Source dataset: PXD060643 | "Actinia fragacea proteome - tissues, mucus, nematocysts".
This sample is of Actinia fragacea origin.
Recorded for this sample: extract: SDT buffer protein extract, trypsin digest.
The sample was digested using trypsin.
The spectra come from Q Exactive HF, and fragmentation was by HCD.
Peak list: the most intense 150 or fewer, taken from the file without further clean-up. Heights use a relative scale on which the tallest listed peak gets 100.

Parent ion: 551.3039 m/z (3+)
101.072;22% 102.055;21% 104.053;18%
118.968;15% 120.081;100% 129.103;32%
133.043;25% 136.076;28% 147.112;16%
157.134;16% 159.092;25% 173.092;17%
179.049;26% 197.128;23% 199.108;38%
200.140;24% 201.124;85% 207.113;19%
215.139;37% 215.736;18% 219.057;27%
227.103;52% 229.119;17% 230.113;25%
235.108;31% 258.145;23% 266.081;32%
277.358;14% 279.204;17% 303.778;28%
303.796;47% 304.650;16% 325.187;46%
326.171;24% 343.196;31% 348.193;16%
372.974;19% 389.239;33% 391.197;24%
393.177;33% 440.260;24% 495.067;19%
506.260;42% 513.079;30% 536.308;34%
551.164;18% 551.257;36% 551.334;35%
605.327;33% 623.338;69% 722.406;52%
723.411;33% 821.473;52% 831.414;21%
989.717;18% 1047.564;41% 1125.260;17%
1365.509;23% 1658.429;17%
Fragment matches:
y1 +K 147.112
y3 +IE 389.239
y4 +F 536.308
y5 +S 623.338
y6 +V 722.406
y7 +V 821.473
y9 +PE 1047.564
b2 +IT 215.139
b3 +Q 343.196
b4 +Y 506.260
b5 +V 605.327
b7 +PE 831.414
y1-H2O 129.103
y2-H2O 258.145
b2-H2O 197.128
b3-H2O 325.187
b3-NH3 326.171
int(PE-CO) 199.108
int(EV-CO) 201.124
int(SF-CO) 207.113
int(PE) 227.103
int(EV) 229.119
int(TQ) 230.113
int(SF) 235.108
int(SFI) 348.193
int(QYV) 391.197
int(TQY) 393.177
immonium Q 101.072
immonium E 102.055
immonium F 120.081
immonium Y 136.076
y6 isotope 723.411
Rank 1: ITQYVPEVVSFIEK [secure]
PTMs: none
Share of listed intensity explained: 65%
Bond coverage: 10 of 13
From protein: Cysteine--tRNA ligase, cytoplasmic (LOC116294167, A0A6P8HY84)
Location: 269-282
Precursor neutral mass: 1650.890 Da